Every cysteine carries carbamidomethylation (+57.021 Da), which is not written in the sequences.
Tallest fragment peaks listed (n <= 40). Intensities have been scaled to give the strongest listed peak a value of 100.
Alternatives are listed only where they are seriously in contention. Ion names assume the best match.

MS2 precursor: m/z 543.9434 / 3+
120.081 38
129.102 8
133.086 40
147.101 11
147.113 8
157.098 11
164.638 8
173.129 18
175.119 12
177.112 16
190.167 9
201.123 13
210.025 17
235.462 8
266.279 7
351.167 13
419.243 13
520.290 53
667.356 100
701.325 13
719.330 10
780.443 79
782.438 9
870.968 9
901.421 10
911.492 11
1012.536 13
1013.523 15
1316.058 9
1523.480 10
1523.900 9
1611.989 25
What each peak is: 175.119 y1+ +R; 419.243 y3+ +ML; 520.290 y4+ +T; 667.356 y5+ +F; 780.443 y6+ +L; 911.492 y7+ +M; 1012.536 y8+ +T; 201.123 b2+ +VT; 719.330 b7+; 701.325 b7-H2O+; 173.129 a2+; 120.081 Imm-F
Proposed sequence: VTSAMQTMLFTMLR (0.99)
Modified residues: none; Elemental formula: C70H120N18O20S3; Theoretical neutral mass: 1628.8088 Da; Precursor error: -0.3 ppm; Bonds covered: 8 of 13; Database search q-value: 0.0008; Stretches of unproven order: V1-T2, S3-Q6, M12-L13

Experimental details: Proteolysis: trypsin. MS instrument: Q Exactive Plus.